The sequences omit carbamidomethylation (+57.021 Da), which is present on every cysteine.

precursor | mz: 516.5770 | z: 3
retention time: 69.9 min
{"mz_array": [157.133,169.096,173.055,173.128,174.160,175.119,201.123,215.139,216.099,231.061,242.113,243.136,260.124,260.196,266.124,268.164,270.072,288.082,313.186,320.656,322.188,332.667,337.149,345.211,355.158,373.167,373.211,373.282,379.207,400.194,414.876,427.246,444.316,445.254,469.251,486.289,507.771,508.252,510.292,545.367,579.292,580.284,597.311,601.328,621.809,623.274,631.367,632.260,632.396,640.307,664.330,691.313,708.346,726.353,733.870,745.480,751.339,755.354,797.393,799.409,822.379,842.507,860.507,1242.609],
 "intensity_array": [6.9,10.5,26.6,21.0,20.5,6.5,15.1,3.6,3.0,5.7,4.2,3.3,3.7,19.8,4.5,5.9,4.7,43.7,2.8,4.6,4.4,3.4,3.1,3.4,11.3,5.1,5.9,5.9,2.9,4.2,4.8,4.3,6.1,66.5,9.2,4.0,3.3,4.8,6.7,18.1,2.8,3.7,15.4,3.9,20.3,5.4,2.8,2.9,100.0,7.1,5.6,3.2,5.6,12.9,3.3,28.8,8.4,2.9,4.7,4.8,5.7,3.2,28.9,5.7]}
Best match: AGHIEDQAEQFFR - fairly high, 90%
Modified residues: none | Intensity explained: 14% | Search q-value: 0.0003 | From protein: GPI-anchor transamidase (Pigk, A0A8C2LJB6) | Location: 27-39 | Species: Cricetulus griseus | Peptide ends: one end was not made by the enzyme
Fragment annotation:
175.119: y1
322.188: y2
469.251: y3
597.311: y4
726.353: y5
797.393: y6
266.124: b3
379.207: b4
508.252: b5
623.274: b6
751.339: b7
822.379: b8
580.284: y4-NH3
708.346: y5-H2O

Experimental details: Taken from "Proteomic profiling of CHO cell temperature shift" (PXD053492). The sample comes from Cricetulus griseus. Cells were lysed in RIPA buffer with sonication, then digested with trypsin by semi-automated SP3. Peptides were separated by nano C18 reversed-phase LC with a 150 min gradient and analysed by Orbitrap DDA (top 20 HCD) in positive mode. Recorded for this sample: strain: CHO-K1 (monoclonal antibody producing); material: cells; medium: SFM-II; treatment: 37 °C (no shift). The peptides result from digestion with trypsin. MS2 spectra: HCD, acquired on Orbitrap Eclipse.